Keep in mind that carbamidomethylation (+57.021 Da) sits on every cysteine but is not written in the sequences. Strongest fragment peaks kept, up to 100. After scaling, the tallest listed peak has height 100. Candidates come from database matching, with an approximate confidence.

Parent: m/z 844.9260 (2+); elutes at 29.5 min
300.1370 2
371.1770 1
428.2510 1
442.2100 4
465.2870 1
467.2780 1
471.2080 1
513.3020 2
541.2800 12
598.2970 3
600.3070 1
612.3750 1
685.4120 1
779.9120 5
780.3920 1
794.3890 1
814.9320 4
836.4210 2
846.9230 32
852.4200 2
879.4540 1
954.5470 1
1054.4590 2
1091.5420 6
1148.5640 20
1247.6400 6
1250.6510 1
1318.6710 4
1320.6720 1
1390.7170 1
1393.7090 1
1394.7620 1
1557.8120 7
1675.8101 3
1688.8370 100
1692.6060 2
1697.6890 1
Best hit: MPAAAVGPDVQ(+0.98)VVYDR
Estimated confidence: strong, 90%
PTMs: deamidation on Q11; Share of listed intensity explained: 71%; Bond coverage: 8 of 15; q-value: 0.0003; Precursor neutral mass: 1687.837 Da
Ions assigned:
300.1370 → b(3)
371.1770 → b(4)
442.2100 → b(5)
541.2800 → b(6)
598.2970 → b(7)
780.3920 → y(6)
836.4210 → parent-NH3^2
879.4540 → y(7)
1091.5420 → y(9)
1148.5640 → y(10)
1247.6400 → y(11)
1318.6710 → y(12)
1557.8120 → y(15)
1688.8370 → parent

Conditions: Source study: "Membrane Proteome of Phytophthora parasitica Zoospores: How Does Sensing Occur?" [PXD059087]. The sample material stems from Phytophthora nicotianae. The sample: material: zoospore flagella membrane fraction; time: zoospore stage; medium: V8 liquid medium, then 2% water agar for 7 days, zoospores released in water; extract: membrane-enriched (Mem-PER), SDS-PAGE gel band in-gel tryptic digest. The digestion used trypsin. The measurements were made on timsTOF Pro.